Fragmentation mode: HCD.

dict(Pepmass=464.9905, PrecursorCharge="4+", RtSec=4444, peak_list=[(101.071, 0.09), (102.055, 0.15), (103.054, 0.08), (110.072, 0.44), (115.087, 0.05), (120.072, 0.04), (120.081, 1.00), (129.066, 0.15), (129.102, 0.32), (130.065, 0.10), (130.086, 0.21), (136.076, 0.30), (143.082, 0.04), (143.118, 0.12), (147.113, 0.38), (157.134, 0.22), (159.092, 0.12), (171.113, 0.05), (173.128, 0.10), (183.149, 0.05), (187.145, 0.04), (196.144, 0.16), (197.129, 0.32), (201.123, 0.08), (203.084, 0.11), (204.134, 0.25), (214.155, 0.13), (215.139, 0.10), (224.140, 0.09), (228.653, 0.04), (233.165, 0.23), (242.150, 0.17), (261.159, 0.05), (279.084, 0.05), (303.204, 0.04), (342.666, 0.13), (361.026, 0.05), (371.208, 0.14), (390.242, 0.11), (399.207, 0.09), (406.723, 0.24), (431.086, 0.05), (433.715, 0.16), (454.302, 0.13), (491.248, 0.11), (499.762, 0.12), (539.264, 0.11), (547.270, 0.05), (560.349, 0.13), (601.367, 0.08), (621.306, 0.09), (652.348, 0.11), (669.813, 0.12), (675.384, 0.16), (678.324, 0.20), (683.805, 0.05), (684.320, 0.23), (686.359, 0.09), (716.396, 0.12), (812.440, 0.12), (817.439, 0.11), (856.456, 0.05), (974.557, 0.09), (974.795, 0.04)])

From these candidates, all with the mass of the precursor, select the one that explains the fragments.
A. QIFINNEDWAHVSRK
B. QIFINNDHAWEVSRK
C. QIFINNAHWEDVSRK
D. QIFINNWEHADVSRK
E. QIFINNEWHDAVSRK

Which one? E, QIFINNEWHDAVSRK. The counts of b and y ions that match are 7 for A, 6 for B, 6 for C, 9 for D and 11 for E.

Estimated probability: 99%
Identified fragments: imm F = 120.08 | imm H = 110.07 | y1 = 147.11 | y1-H2O = 129.10 | y7++ = 406.72 | int. IF-CO = 233.17 | y1-NH3 = 130.09 | y11++ = 678.32 | b2 = 242.15 | y6 = 675.38 | imm E = 102.06 | b3-H2O = 371.21 | a2 = 214.16 | y5 = 560.35 | y7 = 812.44 | y11-NH3++ = 669.81 | imm W = 159.09 | y8++ = 499.76 | int. AV-CO = 143.12 | y8-NH3++ = 491.25 | y13+++ = 539.26 | y3 = 390.24 | a1 = 101.07 | y10++ = 621.31 | b2-H2O = 224.14 | int. AV = 171.11 | int. IF = 261.16